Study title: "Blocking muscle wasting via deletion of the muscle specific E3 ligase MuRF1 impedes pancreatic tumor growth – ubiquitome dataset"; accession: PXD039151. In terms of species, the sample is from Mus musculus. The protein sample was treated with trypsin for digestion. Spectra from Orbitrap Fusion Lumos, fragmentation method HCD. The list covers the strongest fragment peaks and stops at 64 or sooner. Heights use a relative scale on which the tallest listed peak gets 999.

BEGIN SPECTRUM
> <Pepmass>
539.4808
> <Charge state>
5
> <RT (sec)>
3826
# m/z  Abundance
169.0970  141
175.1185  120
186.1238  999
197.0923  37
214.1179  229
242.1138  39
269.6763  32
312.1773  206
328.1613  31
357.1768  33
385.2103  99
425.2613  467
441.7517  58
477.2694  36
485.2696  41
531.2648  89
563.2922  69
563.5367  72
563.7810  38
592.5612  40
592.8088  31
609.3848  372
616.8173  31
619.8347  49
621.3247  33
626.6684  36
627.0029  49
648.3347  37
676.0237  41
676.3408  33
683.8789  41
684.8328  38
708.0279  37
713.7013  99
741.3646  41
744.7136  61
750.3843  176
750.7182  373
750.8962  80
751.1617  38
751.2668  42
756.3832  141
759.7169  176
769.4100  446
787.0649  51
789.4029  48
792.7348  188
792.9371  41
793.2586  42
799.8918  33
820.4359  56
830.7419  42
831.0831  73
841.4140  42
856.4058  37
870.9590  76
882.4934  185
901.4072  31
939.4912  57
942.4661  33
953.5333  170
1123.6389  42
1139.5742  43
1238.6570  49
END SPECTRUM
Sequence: NVNVQNFHTSWKDGLALC[Carbamidomethyl]ALIHR
How sure: 0.99
Mods: carbamidomethylation on C18
Molecular formula: C119H185N37O33S
Calculated monoisotopic mass: 2692.3656 Da
Precursor error: +0.7 ppm
Explained intensity: 63%
Bond coverage: 18 of 22
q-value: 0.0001
Protein: Alpha-actinin-3 (Actn3, O88990)
Location: 176-198
Observed mass: 2692.368 Da
Stretches of unproven order: N1-V2, N6-F7, S10-W11, G14-L15
Interpreted peaks: y1 175.1185 | y2 312.1773 | y3 425.2613 | y4(2+) 269.6763 | y5 609.3848 | y6 769.4100 | y6(2+) 385.2103 | y7 882.4934 | y7(2+) 441.7517 | y8 953.5333 | y8(2+) 477.2694 | y10 1123.6389 | y11 1238.6570 | y11(2+) 619.8347 | y12(2+) 683.8789 | y14(2+) 820.4359 | y15(2+) 870.9590 | y16(2+) 939.4912 | y16(3+) 626.6684 | y18(3+) 713.7013 | y19(3+) 756.3832 | y20(3+) 789.4029 | b2 214.1179 | b3 328.1613 | b2-NH3 197.0923 | a2 186.1238 | int DGLA 357.1768 | y16(3+) M+1 627.0029